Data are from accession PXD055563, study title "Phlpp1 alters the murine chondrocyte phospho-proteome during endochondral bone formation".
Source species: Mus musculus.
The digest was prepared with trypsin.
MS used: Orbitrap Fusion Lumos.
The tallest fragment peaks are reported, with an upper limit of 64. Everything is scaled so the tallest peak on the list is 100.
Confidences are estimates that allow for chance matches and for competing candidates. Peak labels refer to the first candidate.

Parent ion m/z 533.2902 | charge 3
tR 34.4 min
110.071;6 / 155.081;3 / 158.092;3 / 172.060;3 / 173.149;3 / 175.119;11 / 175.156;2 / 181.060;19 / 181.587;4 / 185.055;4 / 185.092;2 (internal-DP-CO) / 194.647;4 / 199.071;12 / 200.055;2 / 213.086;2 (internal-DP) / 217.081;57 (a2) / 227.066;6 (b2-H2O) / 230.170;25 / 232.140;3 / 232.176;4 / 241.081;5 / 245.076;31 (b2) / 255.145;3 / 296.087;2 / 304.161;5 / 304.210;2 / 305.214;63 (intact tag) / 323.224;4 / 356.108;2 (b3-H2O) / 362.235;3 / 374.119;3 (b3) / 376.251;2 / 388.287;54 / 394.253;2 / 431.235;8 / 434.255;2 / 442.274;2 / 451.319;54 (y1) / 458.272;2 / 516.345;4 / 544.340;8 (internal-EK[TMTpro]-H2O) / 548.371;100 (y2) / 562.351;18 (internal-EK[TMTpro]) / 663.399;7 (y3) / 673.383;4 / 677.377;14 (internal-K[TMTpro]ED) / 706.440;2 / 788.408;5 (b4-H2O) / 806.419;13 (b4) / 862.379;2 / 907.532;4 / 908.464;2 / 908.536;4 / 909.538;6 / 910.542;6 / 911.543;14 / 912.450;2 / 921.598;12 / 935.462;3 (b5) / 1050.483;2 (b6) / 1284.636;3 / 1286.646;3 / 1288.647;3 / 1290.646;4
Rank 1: DEEK[TMTpro]EDPK[TMTpro] (0.99)
Modifications: a TMTpro tag on K4 and a TMTpro tag on K8 | Theoretical neutral mass: 1596.8492 Da | Error: -0.3 ppm | Explained intensity: 58% | Source protein: Nucleosome assembly protein 1-like 1 (Nap1l1, P28656) | Species: Mus musculus | Measured neutral mass: 1596.849 Da